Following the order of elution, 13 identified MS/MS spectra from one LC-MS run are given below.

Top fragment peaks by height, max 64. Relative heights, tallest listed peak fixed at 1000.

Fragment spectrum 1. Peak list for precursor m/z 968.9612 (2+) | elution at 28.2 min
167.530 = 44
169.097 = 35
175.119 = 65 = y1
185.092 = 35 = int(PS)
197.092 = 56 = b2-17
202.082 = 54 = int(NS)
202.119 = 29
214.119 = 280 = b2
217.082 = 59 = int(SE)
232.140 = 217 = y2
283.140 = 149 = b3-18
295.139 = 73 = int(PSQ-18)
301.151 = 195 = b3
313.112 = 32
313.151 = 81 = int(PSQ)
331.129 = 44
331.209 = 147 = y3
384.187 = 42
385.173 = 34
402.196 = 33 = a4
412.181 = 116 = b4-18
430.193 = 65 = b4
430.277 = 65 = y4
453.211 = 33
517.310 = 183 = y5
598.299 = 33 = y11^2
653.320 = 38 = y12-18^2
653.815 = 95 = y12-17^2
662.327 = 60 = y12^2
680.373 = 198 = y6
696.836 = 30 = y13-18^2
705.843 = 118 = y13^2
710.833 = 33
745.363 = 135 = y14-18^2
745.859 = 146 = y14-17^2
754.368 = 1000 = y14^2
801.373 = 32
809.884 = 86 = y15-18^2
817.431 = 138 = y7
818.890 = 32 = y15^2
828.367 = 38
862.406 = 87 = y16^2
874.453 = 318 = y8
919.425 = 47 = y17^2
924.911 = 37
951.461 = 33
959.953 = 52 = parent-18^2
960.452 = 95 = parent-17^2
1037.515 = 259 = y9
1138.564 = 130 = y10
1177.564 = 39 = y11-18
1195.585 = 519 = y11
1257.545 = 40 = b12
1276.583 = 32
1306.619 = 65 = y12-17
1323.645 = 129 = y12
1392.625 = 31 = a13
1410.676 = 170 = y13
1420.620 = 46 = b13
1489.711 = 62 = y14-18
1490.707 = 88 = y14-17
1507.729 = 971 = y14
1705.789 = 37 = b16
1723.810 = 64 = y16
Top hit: VNSEPSQGTYGHYSVVGR
Estimated probability: 99%

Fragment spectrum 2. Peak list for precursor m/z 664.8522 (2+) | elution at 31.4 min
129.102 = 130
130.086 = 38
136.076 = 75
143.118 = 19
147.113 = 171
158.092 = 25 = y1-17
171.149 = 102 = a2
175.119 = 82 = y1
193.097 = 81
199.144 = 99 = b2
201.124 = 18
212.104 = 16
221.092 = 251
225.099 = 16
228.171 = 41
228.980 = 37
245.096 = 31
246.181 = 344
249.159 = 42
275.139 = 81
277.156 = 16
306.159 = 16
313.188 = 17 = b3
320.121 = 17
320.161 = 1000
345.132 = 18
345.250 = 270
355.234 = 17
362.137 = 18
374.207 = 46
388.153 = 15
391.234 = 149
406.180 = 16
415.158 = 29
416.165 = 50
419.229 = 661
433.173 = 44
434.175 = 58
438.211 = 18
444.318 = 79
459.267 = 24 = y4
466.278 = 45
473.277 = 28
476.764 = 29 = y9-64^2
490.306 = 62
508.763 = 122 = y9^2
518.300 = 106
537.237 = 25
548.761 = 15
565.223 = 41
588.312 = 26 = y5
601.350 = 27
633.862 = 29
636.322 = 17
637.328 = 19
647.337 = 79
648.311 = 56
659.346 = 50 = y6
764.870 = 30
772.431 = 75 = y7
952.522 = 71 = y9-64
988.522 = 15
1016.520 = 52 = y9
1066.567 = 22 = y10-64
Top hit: VVNPM[Oxidation]LAEGQVR
Estimated probability: 90%

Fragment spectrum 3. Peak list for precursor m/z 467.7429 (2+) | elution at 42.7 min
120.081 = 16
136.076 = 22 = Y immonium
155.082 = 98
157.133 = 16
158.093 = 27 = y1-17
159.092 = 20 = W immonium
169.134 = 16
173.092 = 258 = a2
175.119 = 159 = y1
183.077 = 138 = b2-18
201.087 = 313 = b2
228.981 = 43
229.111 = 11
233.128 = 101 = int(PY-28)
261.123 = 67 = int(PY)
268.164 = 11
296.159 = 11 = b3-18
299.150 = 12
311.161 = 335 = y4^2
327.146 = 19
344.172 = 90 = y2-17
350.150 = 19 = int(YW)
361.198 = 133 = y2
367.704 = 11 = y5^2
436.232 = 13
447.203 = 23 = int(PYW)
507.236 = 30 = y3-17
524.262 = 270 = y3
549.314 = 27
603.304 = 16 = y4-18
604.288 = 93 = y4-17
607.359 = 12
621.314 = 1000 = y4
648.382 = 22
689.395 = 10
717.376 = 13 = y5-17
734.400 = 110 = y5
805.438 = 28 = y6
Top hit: EALPYWR
Estimated probability: 99%

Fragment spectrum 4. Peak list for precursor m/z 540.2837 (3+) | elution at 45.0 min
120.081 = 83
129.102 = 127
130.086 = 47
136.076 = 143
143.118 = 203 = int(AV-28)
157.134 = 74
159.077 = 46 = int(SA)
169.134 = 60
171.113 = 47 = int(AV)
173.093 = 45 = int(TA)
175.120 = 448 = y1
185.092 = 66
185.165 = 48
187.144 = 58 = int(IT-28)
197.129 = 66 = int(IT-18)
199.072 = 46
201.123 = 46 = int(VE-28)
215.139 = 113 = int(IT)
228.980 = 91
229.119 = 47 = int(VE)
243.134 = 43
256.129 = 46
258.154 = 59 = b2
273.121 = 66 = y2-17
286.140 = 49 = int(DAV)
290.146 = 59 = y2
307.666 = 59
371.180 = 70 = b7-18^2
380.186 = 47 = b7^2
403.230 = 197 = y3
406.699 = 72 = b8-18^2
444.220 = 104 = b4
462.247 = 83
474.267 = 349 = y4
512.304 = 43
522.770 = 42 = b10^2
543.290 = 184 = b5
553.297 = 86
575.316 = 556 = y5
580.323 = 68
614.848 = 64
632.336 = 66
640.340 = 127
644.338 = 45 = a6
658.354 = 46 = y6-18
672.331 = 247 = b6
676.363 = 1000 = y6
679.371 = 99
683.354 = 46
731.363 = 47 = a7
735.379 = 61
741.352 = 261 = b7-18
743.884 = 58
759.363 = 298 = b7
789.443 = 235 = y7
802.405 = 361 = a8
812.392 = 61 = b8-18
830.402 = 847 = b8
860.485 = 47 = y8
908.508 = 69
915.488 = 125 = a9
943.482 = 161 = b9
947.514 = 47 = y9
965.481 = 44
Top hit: TRDAVESAITTAIDR
Estimated probability: 99%

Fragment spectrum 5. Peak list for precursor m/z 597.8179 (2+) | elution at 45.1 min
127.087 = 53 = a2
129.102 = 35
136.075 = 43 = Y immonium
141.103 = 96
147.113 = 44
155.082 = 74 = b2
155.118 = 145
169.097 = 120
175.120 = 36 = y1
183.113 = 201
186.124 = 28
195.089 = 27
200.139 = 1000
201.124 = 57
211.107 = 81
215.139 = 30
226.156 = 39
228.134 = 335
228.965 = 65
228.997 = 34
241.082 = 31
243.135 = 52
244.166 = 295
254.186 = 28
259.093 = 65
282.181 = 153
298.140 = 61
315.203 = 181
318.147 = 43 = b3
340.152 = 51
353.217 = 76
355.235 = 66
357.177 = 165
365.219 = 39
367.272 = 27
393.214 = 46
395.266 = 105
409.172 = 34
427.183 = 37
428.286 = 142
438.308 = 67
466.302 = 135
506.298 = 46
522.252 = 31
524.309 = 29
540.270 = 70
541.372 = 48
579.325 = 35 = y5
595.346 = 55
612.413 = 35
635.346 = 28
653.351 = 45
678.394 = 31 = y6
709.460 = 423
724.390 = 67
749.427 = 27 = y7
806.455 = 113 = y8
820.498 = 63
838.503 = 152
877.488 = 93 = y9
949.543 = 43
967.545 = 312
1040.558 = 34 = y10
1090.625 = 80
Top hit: GPYAGAVGFISR
Estimated probability: 90%

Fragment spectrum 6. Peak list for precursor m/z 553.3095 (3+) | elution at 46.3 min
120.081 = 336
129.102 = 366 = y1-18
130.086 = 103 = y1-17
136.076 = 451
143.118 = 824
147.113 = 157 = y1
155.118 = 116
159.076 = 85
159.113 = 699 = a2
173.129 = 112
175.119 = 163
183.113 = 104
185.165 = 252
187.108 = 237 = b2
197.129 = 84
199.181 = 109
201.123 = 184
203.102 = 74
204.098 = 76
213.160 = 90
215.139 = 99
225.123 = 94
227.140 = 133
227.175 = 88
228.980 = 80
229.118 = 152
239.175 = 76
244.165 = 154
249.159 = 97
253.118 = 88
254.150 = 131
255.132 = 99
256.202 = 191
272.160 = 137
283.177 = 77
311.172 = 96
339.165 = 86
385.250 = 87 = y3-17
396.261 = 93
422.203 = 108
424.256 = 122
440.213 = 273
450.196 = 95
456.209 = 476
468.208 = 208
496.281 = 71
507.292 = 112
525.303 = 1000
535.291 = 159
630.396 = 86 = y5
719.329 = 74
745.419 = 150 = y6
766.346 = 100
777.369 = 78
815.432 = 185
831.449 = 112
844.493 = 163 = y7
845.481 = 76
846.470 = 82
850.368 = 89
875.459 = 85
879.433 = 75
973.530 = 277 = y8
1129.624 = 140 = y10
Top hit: SVLSAAGVEVDEVRVK
Estimated probability: 90%

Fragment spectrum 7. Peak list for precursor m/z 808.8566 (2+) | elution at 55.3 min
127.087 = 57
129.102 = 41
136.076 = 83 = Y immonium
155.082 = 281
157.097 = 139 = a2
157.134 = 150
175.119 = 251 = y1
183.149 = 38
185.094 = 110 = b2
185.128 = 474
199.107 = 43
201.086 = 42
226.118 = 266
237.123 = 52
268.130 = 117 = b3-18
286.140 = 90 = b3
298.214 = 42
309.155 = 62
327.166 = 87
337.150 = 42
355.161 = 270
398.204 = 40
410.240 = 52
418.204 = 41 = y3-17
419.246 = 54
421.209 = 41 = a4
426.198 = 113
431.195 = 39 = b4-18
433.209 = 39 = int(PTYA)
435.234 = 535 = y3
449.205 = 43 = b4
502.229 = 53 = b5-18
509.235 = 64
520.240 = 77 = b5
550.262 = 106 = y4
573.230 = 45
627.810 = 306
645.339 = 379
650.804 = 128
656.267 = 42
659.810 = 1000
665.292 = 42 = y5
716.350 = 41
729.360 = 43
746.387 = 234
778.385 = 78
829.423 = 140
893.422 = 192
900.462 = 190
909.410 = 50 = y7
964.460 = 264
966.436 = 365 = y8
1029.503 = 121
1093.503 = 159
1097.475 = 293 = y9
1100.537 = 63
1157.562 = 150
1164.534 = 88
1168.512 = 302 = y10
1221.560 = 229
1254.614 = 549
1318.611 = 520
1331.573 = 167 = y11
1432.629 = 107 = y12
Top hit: SPTYAMGMLDDPYR
Estimated probability: 99%
Likely co-fragmented peptide: LAIPGAESMTPEMLR/2 at m/z 808.41, with b2 185.128, b3 298.214, y3 419.246, y5 645.339, y6 746.387, y8 964.460, y9 1093.503, y10 1164.534, y11 1221.560, y12 1318.611

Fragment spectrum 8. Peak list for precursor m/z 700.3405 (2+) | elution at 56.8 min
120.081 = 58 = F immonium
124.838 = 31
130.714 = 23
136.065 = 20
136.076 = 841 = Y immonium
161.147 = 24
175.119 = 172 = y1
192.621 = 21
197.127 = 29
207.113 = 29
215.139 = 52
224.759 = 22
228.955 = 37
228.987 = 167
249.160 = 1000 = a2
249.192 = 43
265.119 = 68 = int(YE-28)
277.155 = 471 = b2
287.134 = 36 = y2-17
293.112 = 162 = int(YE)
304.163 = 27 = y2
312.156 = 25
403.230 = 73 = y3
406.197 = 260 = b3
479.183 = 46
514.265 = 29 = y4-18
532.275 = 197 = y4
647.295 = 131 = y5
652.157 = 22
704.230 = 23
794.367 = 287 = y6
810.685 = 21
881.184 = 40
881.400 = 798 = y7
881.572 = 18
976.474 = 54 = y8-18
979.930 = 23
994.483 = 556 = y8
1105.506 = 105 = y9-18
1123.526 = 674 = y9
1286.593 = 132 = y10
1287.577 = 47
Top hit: LYELSFDEVER
Estimated probability: 99%

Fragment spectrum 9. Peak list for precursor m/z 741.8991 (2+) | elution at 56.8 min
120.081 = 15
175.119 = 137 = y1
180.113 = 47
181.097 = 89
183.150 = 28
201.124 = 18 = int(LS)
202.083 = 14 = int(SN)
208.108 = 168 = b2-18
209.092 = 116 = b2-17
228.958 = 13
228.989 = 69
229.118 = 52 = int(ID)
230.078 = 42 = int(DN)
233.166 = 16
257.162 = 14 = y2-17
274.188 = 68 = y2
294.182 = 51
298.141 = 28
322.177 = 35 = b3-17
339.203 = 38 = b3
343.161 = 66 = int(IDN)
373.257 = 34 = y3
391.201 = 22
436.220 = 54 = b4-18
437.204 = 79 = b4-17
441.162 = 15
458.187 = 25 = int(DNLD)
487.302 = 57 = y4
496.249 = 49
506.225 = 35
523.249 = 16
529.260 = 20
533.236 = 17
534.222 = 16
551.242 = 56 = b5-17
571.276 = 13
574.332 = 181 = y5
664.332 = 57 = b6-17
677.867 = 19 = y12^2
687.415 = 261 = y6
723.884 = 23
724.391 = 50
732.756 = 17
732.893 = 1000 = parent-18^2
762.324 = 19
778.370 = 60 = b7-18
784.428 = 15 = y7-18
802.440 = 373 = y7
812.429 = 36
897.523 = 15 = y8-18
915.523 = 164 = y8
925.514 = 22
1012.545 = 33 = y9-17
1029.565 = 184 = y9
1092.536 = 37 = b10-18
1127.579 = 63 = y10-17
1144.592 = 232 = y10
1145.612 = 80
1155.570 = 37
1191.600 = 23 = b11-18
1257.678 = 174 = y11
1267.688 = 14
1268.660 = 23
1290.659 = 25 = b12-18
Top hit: QPIDNLDLSNVVR
Estimated probability: 99%

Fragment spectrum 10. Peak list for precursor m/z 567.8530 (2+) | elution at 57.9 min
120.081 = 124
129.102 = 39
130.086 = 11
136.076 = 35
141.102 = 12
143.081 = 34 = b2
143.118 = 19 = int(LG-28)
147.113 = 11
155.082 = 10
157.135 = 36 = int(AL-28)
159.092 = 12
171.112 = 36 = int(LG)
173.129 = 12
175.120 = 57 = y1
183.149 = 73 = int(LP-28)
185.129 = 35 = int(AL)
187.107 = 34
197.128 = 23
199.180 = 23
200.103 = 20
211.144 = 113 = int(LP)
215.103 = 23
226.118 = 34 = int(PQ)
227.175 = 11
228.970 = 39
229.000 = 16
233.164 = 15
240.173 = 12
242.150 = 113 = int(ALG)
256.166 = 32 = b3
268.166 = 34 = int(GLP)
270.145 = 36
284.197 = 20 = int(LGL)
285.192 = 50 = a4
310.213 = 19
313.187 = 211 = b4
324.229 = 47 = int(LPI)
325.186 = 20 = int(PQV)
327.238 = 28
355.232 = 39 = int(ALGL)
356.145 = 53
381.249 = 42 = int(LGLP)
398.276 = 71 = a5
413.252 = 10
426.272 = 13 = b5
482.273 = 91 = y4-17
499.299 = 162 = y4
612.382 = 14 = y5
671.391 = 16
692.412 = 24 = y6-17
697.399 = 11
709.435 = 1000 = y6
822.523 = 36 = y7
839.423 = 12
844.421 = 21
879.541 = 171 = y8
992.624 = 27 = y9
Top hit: AALGLPIPQVR
Estimated probability: 99%

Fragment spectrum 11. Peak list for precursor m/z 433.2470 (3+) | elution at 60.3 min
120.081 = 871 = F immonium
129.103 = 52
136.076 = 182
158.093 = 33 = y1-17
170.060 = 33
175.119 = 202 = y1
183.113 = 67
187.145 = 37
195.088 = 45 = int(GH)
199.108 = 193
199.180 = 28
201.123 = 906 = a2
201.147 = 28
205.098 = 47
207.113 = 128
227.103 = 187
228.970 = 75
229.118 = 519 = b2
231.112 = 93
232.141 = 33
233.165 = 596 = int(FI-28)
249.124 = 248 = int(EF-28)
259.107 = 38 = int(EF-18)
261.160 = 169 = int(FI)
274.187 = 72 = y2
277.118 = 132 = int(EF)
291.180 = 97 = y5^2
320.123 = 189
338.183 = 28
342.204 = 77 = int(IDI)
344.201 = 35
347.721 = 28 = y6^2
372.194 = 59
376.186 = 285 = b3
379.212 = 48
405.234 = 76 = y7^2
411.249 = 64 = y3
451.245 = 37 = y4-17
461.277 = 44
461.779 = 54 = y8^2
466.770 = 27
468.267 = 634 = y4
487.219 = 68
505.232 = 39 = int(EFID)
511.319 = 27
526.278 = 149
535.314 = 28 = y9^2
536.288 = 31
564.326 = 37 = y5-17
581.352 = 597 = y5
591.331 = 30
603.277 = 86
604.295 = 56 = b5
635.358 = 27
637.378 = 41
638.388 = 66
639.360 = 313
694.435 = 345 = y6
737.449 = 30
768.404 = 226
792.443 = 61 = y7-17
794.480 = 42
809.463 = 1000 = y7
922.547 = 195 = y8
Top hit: VEFIDILGHVR
Estimated probability: 99%

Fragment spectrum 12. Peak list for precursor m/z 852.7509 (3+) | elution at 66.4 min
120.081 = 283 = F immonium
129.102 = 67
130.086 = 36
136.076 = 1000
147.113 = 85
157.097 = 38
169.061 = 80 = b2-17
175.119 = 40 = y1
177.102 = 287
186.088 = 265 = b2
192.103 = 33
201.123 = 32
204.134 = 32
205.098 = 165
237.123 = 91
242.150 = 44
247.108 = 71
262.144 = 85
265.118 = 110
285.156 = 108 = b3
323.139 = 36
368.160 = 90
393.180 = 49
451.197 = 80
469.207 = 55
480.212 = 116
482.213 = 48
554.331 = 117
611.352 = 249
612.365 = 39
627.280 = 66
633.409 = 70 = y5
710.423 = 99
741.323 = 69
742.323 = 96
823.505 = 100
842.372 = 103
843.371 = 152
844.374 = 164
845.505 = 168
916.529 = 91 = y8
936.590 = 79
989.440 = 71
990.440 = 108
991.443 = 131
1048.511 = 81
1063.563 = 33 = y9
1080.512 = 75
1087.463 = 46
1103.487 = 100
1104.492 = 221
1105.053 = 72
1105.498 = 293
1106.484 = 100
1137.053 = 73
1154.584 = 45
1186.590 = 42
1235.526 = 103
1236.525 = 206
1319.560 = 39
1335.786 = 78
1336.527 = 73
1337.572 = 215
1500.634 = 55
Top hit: GQVISTEREDGSSFM[Oxidation]APDVLVFR
Estimated probability: 90%

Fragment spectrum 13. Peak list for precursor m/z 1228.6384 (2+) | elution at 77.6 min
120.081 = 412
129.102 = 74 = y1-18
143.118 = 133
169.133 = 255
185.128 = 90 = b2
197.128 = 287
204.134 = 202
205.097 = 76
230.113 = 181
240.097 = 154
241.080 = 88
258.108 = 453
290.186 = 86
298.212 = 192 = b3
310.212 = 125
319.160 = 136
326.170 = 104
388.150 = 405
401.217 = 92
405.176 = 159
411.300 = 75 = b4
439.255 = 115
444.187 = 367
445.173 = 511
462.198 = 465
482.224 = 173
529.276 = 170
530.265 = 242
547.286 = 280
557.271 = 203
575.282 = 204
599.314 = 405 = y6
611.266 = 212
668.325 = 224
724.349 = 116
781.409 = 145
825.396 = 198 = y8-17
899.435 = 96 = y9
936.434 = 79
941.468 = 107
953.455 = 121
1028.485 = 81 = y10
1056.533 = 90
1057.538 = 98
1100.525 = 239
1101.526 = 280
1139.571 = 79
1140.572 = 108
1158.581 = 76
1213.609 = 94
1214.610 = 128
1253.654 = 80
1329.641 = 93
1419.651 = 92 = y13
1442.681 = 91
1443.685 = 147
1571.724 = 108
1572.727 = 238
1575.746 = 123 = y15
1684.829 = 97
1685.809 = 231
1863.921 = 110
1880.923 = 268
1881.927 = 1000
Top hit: IALLLDELGVDYIEGGWPGSNPK
Estimated probability: 90%

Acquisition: Recorded for this sample: organism: Metallosphaera javensis; material: whole cells; treatment: none (host monoculture). Protease: trypsin. MS2 spectra: HCD, acquired on Orbitrap Exploris 480.